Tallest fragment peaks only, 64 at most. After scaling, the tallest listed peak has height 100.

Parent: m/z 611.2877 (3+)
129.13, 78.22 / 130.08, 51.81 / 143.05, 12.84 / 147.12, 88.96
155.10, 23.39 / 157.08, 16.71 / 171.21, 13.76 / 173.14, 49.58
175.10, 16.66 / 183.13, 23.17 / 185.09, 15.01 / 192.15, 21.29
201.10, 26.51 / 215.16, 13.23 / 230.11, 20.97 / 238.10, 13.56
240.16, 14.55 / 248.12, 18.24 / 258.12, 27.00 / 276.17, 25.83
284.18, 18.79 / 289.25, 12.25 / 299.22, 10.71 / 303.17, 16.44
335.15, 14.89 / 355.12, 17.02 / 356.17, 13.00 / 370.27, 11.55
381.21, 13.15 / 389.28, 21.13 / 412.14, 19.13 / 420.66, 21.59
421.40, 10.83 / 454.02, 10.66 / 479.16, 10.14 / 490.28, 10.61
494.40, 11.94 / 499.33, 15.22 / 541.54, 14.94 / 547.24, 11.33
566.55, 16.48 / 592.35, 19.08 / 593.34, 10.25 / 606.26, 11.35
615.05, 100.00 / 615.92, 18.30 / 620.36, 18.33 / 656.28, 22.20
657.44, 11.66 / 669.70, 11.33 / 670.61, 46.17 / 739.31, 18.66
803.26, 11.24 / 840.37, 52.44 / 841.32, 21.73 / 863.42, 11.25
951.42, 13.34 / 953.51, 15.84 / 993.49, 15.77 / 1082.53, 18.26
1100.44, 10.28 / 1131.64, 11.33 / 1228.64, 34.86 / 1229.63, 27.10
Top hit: QLLS[+79.9663]DLIEKNLES[+79.9663]K[+42.0106] (about even) / QLLS[+79.9663]DLIEK[+42.0106]NLES[+79.9663]K (less likely)
Precursor neutral mass: 1830.841 Da
Assignments (top candidate):
171.21	y1-H2O
258.12	y2-H3PO4
355.12	b3
420.66	y6 2+
656.28	y10 2+
739.31	y11 2+ or b12 2+
840.37	y6
841.32	y6 isotope
863.42	b7
1082.53	y8

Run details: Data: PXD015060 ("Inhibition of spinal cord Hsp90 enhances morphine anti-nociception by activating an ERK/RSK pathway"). This one is from Mus musculus. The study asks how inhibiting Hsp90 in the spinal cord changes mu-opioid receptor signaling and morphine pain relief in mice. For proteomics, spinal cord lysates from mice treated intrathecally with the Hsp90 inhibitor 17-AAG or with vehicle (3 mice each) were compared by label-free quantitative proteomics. Recorded for this sample: material: spinal cord lysate; extract: SDS-PAGE gel slice, in-gel trypsin digest. These spectra were measured on Orbitrap Fusion Lumos. Fragment tolerance: 0.5 m/z.